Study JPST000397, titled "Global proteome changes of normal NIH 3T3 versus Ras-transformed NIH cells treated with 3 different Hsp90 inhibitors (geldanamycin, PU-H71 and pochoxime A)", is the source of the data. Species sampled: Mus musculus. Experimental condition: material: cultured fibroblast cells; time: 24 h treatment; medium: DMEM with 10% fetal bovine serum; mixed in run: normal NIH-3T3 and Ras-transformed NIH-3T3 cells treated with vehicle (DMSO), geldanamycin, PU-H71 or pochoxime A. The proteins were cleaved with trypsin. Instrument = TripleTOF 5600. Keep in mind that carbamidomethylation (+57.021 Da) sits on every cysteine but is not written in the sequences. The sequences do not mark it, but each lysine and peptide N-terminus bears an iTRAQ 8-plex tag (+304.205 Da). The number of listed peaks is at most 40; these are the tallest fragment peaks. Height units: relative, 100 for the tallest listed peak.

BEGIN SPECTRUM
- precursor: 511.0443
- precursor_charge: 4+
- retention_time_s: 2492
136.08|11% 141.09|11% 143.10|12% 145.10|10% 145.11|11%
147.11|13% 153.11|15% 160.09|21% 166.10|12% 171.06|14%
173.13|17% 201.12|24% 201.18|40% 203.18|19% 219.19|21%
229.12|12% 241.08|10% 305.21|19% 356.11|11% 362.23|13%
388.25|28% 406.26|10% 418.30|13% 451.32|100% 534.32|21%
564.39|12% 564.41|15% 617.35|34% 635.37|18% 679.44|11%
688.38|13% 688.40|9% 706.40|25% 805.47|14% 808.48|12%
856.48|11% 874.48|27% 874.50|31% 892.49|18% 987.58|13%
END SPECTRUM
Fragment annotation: internal SI (201.12); cleaved tag (305.21); b1 (406.26); y1 (451.32); b2 (534.32); y2 (564.41); b3-H2O (617.35); b3 (635.37); y3 (679.44); b4-H2O (688.40); b4 (706.40); b5 (805.47); y4 (808.48); b6-H2O (874.50); b6 (892.49); b7-H2O (987.58)
Best match: TQTAVSIVEEDLK (confidence 0.99)
Elemental formula: C75[13C]14H153N21[15N]2O30; Theoretical neutral mass: 2040.1564 Da; Precursor mass error: -4.1 ppm; Backbone bonds with an ion: 10 of 12